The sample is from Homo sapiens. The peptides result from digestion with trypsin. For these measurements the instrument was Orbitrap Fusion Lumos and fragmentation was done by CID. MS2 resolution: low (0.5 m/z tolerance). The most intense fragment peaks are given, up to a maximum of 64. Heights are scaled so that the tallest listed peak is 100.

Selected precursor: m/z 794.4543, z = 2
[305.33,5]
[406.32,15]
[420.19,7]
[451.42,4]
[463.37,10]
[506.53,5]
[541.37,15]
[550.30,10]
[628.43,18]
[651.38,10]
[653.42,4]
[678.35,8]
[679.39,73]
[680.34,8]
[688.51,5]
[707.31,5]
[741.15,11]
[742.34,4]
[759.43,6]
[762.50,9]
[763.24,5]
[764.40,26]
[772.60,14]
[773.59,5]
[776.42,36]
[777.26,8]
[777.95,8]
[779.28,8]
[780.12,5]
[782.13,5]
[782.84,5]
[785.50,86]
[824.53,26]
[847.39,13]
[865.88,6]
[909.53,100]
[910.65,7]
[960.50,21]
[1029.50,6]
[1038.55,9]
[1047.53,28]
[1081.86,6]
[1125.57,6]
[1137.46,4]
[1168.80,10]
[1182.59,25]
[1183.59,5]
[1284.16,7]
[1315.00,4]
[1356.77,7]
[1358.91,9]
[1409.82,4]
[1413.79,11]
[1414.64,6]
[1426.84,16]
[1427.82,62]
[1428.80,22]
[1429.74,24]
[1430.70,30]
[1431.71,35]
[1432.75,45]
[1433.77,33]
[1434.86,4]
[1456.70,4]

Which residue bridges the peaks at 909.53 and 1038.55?
That is a gap of 129.02, so it matches glutamate (E) (residue mass 129.04).

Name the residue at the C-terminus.
The residue is arginine (R).

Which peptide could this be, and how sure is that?
[TMTpro]-TGSEPALSPAVVR
Confidence: 99%
Not ruled out: none found

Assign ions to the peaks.
406.32: b1; 463.37: b2; 541.37: y5; 550.30: b3; 628.43: y6; 651.38: a4; 679.39: b4; 680.34: b4 iso1; 776.42: b5; 777.26: b5 iso1; 785.50: parent-H2O++; 847.39: b6; 909.53: y9; 910.65: y9 iso1; 960.50: b7; 1029.50: b8-H2O; 1038.55: y10; 1047.53: b8; 1125.57: y11; 1182.59: y12; 1183.59: y12 iso1; 1413.79: b12; 1414.64: b12 iso1

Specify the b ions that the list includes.
b1, b2, b3, b4, b5, b6, b7, b8 and b12.

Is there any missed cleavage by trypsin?
It has none.

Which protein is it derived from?
Breast cancer anti-estrogen resistance protein 3 (BCAR3, O75815), residues 368 to 380.